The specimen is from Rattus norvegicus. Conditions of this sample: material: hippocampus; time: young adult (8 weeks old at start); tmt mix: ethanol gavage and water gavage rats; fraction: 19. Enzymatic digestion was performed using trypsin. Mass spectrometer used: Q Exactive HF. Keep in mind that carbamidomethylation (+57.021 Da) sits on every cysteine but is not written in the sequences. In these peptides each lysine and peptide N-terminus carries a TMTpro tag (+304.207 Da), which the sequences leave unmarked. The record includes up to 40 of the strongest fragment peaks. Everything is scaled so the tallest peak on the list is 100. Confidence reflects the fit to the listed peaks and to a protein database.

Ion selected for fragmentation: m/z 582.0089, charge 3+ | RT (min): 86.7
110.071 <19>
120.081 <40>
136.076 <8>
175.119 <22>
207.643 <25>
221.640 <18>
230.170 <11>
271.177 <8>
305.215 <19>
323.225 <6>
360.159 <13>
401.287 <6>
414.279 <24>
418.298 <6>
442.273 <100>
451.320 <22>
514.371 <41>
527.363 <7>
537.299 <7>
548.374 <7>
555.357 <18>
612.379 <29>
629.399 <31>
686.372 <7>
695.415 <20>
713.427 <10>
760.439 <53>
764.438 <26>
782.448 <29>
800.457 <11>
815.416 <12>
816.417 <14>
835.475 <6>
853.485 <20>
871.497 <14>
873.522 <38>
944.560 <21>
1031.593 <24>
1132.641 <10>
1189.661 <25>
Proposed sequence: HIGTSAIMDLLLR
Reliability: possible
Lower-ranked matches: HIGTSALMDLLLR (possible)
I/L variants: identical fragment masses.
Precursor neutral mass: 1743.005 Da
Annotated peaks for the first candidate:
m/z 110.071: imm. H
m/z 175.119: y1
m/z 221.640: b1^2
m/z 271.177: y2-17
m/z 305.215: cleaved tag
m/z 360.159: int IMD
m/z 401.287: y3
m/z 414.279: a1
m/z 442.273: b1
m/z 514.371: y4
m/z 527.363: a2
m/z 555.357: b2
m/z 612.379: b3
m/z 629.399: y5
m/z 695.415: b4-18
m/z 713.427: b4
m/z 760.439: y6
m/z 782.448: b5-18
m/z 800.457: b5
m/z 853.485: b6-18
m/z 871.497: b6
m/z 873.522: y7
m/z 944.560: y8
m/z 1031.593: y9
m/z 1132.641: y10
m/z 1189.661: y11